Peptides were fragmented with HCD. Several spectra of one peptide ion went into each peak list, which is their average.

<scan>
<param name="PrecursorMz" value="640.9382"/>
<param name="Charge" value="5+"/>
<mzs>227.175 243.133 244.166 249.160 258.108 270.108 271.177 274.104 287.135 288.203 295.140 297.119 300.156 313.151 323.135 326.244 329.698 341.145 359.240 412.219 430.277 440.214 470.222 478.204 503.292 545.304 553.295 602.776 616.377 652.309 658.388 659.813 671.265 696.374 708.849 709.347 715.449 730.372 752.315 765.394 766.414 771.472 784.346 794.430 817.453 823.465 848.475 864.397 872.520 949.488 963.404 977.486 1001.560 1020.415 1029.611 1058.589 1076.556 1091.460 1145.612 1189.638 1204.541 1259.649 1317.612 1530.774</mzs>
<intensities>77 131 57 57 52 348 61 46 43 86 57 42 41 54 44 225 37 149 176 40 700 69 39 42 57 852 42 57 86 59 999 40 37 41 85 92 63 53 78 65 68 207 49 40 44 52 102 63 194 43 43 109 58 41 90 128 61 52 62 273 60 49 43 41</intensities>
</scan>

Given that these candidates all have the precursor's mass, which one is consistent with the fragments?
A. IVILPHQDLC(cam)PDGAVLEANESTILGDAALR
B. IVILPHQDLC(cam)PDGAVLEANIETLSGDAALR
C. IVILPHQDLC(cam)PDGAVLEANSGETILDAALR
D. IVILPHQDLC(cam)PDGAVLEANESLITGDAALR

C, peptide IVILPHQDLC(cam)PDGAVLEANSGETILDAALR. Totals of matched b and y ions: 11 for A, 11 for B, 17 for C and 11 for D.

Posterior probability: 99%
Explained peaks: 288.203 [y2], 359.240 [y3], 430.277 [y4], 545.304 [y5], 658.388 [y6], 329.698 [y6^2+], 771.472 [y7], 872.520 [y8], 1001.560 [y9], 1058.589 [y10], 1145.612 [y11], 1259.649 [y12], 730.372 [y14^2+], 326.244 [b3], 1029.611 [b9], 1189.638 [b10], 765.394 [b14^2+], 271.177 [y2-NH3], 227.175 [internal-IL], 243.133 [internal-LE], 258.108 [internal-DAA], 270.108 [internal-PDG], 274.104 [internal-SGE], 300.156 [internal-LDA], 341.145 [internal-PDGA], 440.214 [internal-PDGAV], 478.204 [internal-PHQD], 553.295 [internal-PDGAVL]